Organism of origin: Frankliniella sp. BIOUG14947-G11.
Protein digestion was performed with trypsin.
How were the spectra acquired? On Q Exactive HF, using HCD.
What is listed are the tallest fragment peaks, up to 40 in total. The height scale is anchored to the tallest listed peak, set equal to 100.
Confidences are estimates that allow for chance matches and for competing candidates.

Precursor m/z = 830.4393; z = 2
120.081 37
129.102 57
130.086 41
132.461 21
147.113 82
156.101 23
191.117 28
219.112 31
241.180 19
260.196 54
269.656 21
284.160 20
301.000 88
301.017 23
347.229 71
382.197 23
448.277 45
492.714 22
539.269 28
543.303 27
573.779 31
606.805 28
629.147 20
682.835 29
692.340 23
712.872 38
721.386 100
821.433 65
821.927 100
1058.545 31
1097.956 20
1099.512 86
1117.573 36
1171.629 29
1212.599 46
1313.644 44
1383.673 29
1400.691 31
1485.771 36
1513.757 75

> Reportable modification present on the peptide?
None to report.

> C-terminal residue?
Lysine (K)

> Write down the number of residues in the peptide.
Peptide length = 15 residues.

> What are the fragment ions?
mz,ion
147.113,y1
260.196,y2
347.229,y3
448.277,y4
1117.573,y10
721.386,y13(2+)
219.112,b2
543.303,b5
1099.512,b10
1212.599,b11
606.805,b11(2+)
1313.644,b12
1400.691,b13
1513.757,b14
129.102,y1-18
130.086,y1-17
712.872,y13-17(2+)
191.117,a2
1485.771,a14
821.433,precursor-18(2+)
821.927,precursor-17(2+)
120.081,F immonium

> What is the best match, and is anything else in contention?
AFPARPENSELTSLK
Confidence in the match: almost certain

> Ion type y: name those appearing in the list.
y1, y2, y3, y4, y10 and y13.

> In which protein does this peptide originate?
Allergen Cr-PI-like (LOC113214392, A0A6J1TCU3, Frankliniella occidentalis), residues 301 to 315.